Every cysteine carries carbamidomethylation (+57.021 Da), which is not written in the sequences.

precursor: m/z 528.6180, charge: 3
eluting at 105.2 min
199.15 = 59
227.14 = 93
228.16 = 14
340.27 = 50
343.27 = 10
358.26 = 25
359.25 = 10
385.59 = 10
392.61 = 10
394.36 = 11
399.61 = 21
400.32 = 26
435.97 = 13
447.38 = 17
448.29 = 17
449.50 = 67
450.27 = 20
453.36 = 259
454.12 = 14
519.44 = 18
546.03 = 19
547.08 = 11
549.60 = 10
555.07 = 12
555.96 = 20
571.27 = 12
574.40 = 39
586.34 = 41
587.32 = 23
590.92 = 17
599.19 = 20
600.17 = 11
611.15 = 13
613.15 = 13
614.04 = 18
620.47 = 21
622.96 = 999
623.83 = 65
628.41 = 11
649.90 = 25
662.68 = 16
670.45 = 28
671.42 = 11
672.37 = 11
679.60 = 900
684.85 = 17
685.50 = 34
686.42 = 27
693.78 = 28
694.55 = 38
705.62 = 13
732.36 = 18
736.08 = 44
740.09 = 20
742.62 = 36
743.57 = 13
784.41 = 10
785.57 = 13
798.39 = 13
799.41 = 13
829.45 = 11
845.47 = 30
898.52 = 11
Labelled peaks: 574.40 = y11(2+), 622.96 = y12(2+), 679.60 = y13(2+), 453.36 = y13(3+), 736.08 = y14(2+), 227.14 = b2, 340.27 = b3, 845.47 = y7-H2O, 199.15 = a2
Proposed sequence: IILPGVGAFDHAM[Oxidation]AR (confidence 95%)
PTMs: oxidation on M13
Calculated mass: 1582.8290 Da
Mass error: +2.0 ppm
Matched intensity: 70%
Backbone bonds with an ion: 4 of 14
Protein: Imidazole glycerol phosphate synthase subunit HisH (hisH, P60597)
Protein positions: 41-55
Precursor neutral mass: 1582.832 Da
Residues whose order the peaks leave open: G5-R15

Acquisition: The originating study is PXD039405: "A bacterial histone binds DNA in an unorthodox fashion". Enzyme: trypsin. Peptides were fragmented with CID. Fragments were measured at unit resolution, so match them within 0.5 m/z.